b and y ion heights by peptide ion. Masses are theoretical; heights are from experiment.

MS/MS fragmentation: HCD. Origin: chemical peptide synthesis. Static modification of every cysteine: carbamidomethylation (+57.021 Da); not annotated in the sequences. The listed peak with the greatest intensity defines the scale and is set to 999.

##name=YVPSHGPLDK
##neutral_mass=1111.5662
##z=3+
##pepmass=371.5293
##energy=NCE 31
Peak m/z	Relative	Annotation
147.11	469	y1
236.64	24	y4^2+
262.14	577	y2
263.14	205	b2
333.68	613	y6^2+
375.22	86	y3
377.20	300	y7^2+
425.72	381	y8^2+
426.22	243	b8^2+
472.28	319	y4
529.30	999	y5
666.36	346	y6
753.39	449	y7
850.44	26	y8

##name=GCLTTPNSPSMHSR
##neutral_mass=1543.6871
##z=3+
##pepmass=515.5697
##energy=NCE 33
Peak m/z	Relative	Annotation
175.12	126	y1
200.11	13	y3^2+
218.06	559	b2
262.15	51	y2
331.14	50	b3
357.67	118	y6^2+
399.21	73	y3
401.19	60	y7^2+
432.19	26	b4
458.21	82	y8^2+
506.74	999	y9^2+
530.25	63	y4
557.26	183	y10^2+
607.78	21	y11^2+
617.28	103	y5
664.32	33	y12^2+
714.34	470	y6
801.37	267	y7
915.41	157	y8
1012.46	284	y9
1113.51	22	y10

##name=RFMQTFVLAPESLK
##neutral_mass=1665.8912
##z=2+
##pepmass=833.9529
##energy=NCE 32
Peak m/z	Relative	Annotation
147.11	235	y1
260.20	136	y2
347.23	260	y3
455.73	86	b7^2+
476.27	31	y4
512.28	100	b8^2+
547.79	52	b9^2+
563.28	15	b4
573.32	649	y5
644.36	187	y6
664.32	47	b5
757.45	70	y7
811.39	130	b6
856.51	35	y8
910.46	313	b7
1003.58	12	y9
1023.54	370	b8
1094.58	999	b9
1320.68	166	b11
1407.71	102	b12
1520.79	74	b13

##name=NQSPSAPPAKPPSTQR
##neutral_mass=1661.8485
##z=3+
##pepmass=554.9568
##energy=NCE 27
Peak m/z	Relative	Annotation
243.11	409	b2
330.14	157	b3
343.19	103	y6^2+
539.80	537	y10^2+
575.32	48	y11^2+
618.84	47	y12^2+
667.36	999	y13^2+
685.36	145	y6
710.88	765	y14^2+
850.41	43	b9

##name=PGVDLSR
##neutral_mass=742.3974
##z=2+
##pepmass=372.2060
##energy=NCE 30
Peak m/z	Relative	Annotation
155.08	347	b2
175.12	129	y1
254.15	44	b3
262.15	43	y2
369.18	50	b4
375.24	248	y3
490.26	282	y4
589.33	183	y5
646.35	999	y6

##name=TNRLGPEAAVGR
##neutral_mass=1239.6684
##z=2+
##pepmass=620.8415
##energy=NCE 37
Peak m/z	Relative	Annotation
175.12	445	y1
216.10	157	b2
232.14	107	y2
331.21	66	y3
350.19	42	y7^2+
372.20	302	b3
384.70	57	b7^2+
402.25	100	y4
420.22	134	b8^2+
455.74	62	b9^2+
473.28	347	y5
485.28	47	b4
505.27	71	b10^2+
513.30	84	y10^2+
542.30	70	b5
570.32	113	y11^2+
602.33	66	y6
639.36	19	b6
699.38	350	y7
756.40	999	y8
768.40	225	b7
839.44	170	b8
869.48	627	y9
910.47	330	b9
1009.54	96	b10
1066.56	112	b11

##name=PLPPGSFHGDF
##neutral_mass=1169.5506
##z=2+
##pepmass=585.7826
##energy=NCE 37
Peak m/z	Relative	Annotation
166.09	999	y1
211.14	203	b2
432.19	248	y8^2+
475.19	222	y4
480.71	156	y9^2+
709.29	85	y6
766.32	138	y7
863.37	469	y8
960.42	284	y9